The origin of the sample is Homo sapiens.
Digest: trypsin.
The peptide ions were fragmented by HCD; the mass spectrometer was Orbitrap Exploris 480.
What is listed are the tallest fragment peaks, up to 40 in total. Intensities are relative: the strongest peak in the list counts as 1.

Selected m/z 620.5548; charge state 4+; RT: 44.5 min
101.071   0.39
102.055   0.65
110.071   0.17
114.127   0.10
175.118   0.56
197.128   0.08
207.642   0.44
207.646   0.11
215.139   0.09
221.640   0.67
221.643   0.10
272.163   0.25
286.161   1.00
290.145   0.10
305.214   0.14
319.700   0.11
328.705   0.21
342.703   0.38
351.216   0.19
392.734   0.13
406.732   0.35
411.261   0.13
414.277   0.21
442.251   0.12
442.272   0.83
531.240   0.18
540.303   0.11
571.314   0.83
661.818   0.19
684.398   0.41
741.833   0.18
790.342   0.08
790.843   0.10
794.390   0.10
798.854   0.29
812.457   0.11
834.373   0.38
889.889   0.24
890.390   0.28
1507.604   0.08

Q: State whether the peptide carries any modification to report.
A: Yes, the peptide is modified: a TMTpro tag on the N-terminus, carbamidomethylation on C7, phosphorylation on Y8 and a TMTpro tag on K12.

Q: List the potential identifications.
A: (tmtpro)-HELQANC(cam)Y(ph)EEVK(tmtpro)DR
P(correct): 99%

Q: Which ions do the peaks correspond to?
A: 286.161 b2²⁺ | 571.314 b2 | 442.272 b1 | 221.640 b1²⁺ | 102.055 E immonium | 175.118 y1 | 684.398 b3 | 101.071 Q immonium | 342.703 b3²⁺ | 834.373 y10²⁺ | 406.732 b4²⁺ | 798.854 y9²⁺ | 890.390 y11-NH3²⁺ isotope | 889.889 y11-NH3²⁺ | 414.277 a1 | 661.818 y7²⁺ | 741.833 y8²⁺ | 110.071 H immonium | 305.214 intact tag | 411.261 y4²⁺ | 442.251 b5²⁺ | 812.457 b4 | 540.303 y6²⁺ | 290.145 y2 | 790.843 y9-NH3²⁺ isotope | 790.342 y9-NH3²⁺

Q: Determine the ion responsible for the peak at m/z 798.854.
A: The ion at m/z 798.854 is y9²⁺, corresponding to the last 9 residues (NCYEEVKDR), charge 2+.

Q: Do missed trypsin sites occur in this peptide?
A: 1, C-terminal to K12.